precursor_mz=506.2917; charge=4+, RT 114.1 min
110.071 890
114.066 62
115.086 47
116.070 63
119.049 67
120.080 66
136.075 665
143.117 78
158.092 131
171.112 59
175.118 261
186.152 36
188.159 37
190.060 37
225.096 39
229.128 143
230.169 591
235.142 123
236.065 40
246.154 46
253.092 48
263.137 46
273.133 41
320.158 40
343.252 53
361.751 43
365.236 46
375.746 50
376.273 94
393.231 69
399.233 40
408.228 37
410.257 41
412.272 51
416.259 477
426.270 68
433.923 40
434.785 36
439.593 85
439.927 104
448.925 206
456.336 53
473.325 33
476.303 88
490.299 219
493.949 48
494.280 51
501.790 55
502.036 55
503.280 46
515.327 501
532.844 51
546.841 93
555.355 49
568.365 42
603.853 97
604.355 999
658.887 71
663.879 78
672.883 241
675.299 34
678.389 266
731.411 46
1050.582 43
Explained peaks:
175.12  y1 +R
246.15  y2 +A
416.26  y4 +GI
515.33  y5 +V
678.39  y6 +Y
408.23  y7^2+ +H
393.23  b1 +[TMT6plex]-Y
375.75  b2^2+ +K[TMT6plex]
426.27  b3^2+ +T
490.30  b4^2+ +Q
546.84  b5^2+ +I
604.36  b6^2+ +D
672.88  b7^2+ +H
448.93  b7^3+
503.28  b8^3+ +Y
158.09  y1-NH3
229.13  y2-NH3
399.23  y4-NH3
663.88  b7-H2O^2+
365.24  a1
501.79  precursor-H2O^4+
502.04  precursor-NH3^4+
143.12  internal GI-CO
171.11  internal GI
225.10  internal DH-CO
235.14  internal YV-CO
253.09  internal DH
263.14  internal YV
320.16  internal YVG
110.07  Imm-H
136.08  Imm-Y
230.17  whole tag
Ranked matches:
1. [TMT6plex]-YK[TMT6plex]TQIDHYVGIAR: almost certain
PTMs: a TMT 6/10/11-plex tag on the N-terminus and a TMT 6/10/11-plex tag on K2 | Molecular formula: C87[13C]8H150N22[15N]2O24 | Precursor error: -4.3 ppm | Share of listed intensity explained: 79% | Bonds covered: 11 of 12 | Precursor neutral mass: 2021.138 Da | Residues whose order the peaks leave open: G10-I11

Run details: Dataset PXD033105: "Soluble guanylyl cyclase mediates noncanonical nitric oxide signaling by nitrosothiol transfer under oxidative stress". The study's record names Mus musculus and Rattus norvegicus. The peptides result from digestion with trypsin. Recorded on Q Exactive HF.